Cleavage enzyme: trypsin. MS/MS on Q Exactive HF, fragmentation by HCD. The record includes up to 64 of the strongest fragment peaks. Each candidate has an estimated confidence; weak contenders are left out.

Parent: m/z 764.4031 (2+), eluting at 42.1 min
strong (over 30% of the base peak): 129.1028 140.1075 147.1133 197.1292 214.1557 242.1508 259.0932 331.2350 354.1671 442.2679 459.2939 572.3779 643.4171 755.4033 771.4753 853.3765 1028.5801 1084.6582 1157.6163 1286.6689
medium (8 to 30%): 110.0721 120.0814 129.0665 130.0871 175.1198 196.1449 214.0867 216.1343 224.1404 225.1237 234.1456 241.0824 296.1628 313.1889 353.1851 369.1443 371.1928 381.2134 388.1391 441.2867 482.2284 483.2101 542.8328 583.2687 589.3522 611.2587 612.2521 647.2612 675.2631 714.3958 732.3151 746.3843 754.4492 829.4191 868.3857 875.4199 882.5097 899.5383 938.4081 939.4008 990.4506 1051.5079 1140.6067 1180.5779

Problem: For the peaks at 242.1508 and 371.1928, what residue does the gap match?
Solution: Observed 129.0420, residue mass 129.0426, matched to glutamate (E).

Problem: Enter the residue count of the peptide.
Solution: A total of 12 residues.

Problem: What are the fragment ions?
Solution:
147.1133  y1
331.2350  y2
459.2939  y3
572.3779  y4
643.4171  y5
771.4753  y6
899.5383  y7
1028.5801  y8
1157.6163  y9
1286.6689  y10
242.1508  b2
371.1928  b3
129.1028  y1-H2O
130.0871  y1-NH3
441.2867  y3-H2O
442.2679  y3-NH3
754.4492  y6-NH3
882.5097  y7-NH3
224.1404  b2-H2O
225.1237  b2-NH3
353.1851  b3-H2O
354.1671  b3-NH3
482.2284  b4-H2O
483.2101  b4-NH3
612.2521  b5-NH3
939.4008  b8-NH3
1051.5079  b9-H2O
214.1557  a2
755.4033  prec-H2O^2
241.0824  int(EE-H2O)
259.0932  int(EE)
313.1889  int(QK[+56.0262])
388.1391  int(EEE)

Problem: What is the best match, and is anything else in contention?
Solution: QLEEEQQALQK[+56.0262]K - 0.90

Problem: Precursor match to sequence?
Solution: Compared with the calculated m/z (764.4043), the error amounts to -1.6 ppm.

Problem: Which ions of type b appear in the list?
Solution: b2 and b3.

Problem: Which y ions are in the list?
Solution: y1, y2, y3, y4, y5, y6, y7, y8, y9 and y10.